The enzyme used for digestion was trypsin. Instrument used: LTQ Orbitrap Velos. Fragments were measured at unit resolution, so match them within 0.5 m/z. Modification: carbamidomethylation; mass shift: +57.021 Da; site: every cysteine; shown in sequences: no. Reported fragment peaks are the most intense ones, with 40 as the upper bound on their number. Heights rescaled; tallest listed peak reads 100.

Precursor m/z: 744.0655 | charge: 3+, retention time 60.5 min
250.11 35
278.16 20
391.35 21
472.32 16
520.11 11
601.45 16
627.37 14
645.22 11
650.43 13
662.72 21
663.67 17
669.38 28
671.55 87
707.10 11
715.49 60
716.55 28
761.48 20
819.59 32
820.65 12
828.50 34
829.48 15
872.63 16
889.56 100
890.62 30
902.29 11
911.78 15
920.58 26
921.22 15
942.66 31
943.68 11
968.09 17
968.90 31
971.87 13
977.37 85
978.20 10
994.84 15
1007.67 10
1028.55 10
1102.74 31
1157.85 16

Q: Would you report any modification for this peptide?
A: No modifications to list.

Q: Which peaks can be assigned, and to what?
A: a2 (250.11); b2 (278.16); b3 (391.35); y4 (472.32); y5 (601.45); b12++ (645.22); y13++ (671.55); y6 (715.49); y6 isotope (716.55); b6 (761.48); y7 (828.50); y7 isotope (829.48); b7-NH3 (872.63); b7 (889.56); b7 isotope (890.62); y17-H2O++ (911.78); y17++ (920.58); y8 (942.66); y8 isotope (943.68); y18-H2O++ (968.09); y18++ (977.37); b19++ (1028.55); y11 (1157.85)

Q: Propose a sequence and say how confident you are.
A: NYIEKIQPSGGTNINEALLR
Assignment confidence: almost certain, 99%

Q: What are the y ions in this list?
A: y4, y5, y6, y7, y8, y11, y13, y17 and y18.

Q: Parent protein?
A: Inter-alpha-trypsin inhibitor heavy chain 2 (ITIH2, A0AC11AWL6), residues 432 to 451 (other genes whose proteins hold it: 1).

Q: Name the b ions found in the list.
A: b2, b3, b6, b7, b12 and b19.

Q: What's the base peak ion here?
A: The identity of the m/z 889.56 peak is b7: the first 7 residues (NYIEKIQ), charge 1+.